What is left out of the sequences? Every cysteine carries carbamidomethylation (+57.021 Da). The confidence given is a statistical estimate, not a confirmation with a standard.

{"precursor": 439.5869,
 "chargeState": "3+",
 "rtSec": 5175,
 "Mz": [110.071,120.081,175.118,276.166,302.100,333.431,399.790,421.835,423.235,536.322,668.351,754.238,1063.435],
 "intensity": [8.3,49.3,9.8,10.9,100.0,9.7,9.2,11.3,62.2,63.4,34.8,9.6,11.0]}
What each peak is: y1 (175.12); y2 (276.17); y3 (423.24); y4 (536.32); b6 (668.35); imm(H) (110.07); imm(F) (120.08)
Best candidate: FVHLNGILFTR
Estimated confidence: very strong
Chemical formula: C63H97N17O14 | Theoretical neutral mass: 1315.7401 Da | Mass error: -0.9 ppm | Intensity explained: 61% | Cleavages seen: 5 of 10 | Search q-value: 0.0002 | Neutral mass: 1315.739 Da | Order taken from the database: F1-G6

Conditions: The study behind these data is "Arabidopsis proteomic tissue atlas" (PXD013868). Species: Arabidopsis thaliana. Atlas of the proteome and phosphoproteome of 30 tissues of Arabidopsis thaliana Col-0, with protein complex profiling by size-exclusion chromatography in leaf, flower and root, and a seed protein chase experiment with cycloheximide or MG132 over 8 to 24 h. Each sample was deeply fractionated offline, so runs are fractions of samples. Experimental condition: strain: Columbia-0; genotype: wild type. The sample was digested using trypsin. Instrument used: Q Exactive HF. Fragmentation used: HCD.